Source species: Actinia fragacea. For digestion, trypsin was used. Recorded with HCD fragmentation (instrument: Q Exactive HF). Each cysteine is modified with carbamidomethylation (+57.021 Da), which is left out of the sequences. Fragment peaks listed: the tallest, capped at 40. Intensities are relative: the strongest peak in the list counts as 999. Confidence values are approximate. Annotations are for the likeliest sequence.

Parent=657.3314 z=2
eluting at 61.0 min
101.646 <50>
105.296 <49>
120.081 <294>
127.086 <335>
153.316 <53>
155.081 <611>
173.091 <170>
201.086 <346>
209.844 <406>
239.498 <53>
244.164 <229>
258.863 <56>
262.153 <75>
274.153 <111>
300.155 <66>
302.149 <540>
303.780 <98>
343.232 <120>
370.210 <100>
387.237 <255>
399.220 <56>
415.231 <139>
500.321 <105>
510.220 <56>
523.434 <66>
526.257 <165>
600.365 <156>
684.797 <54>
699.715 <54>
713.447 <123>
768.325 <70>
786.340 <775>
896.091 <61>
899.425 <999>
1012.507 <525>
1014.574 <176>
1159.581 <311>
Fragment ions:
m/z 526.257: y4
m/z 786.340: y6 +EM
m/z 899.425: y7 +L
m/z 1012.507: y8 +L
m/z 1159.581: y9 +F
m/z 155.081: b2 +GP
m/z 302.149: b3 +F
m/z 415.231: b4 +L
m/z 768.325: y6-18
m/z 127.086: a2
m/z 274.153: a3
m/z 387.237: a4
m/z 120.081: immonium F
Top hit: GPFLLEMSTYR
Confidence in the match: 0.99
Modified residues: none
Elemental formula: C60H92N14O17S
Mass error: -0.2 ppm
Explained intensity: 65%
Observed mass: 1312.648 Da